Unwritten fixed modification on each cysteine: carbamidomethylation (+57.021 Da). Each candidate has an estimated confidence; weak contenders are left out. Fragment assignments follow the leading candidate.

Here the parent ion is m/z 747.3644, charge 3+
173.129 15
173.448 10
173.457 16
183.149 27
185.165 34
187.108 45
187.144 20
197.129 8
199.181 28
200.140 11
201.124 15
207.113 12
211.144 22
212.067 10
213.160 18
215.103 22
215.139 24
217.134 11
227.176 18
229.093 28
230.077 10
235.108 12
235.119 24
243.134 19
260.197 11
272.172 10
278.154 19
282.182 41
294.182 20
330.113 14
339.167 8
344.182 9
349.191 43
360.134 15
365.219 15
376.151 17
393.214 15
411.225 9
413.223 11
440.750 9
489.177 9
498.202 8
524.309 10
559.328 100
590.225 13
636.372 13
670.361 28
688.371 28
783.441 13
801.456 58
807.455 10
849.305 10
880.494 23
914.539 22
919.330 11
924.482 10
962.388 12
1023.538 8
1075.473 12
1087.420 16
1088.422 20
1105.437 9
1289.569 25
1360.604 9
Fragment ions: y2 = 294.18 | y3 = 365.22 | y6 = 636.37 | y7 = 783.44 | y8 = 880.49 | y8^2+ = 440.75 | b2 = 215.10 | b11 = 1289.57 | b12 = 1360.60 | a2 = 187.11
Best hit: DVLIDREMSDDAPFASLAFK
Probability: 0.90
Modifications: none
Formula: C99H154N24O33S
Mass error: -5.2 ppm
Explained intensity: 16%
Precursor neutral mass: 2239.071 Da

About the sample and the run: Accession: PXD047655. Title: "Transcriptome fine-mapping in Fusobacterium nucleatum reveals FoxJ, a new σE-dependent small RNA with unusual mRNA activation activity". Material from Fusobacterium nucleatum subsp. nucleatum ATCC 23726 was analysed. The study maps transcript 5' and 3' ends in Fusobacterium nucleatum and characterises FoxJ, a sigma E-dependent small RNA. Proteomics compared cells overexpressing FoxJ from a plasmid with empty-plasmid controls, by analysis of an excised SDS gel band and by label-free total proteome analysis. The sample: strain: ATCC 23726; material: cells; genome: NZ_CP028109.1. Proteins were cut into peptides with trypsin. Precursors were fragmented using HCD; instrument: Orbitrap Fusion.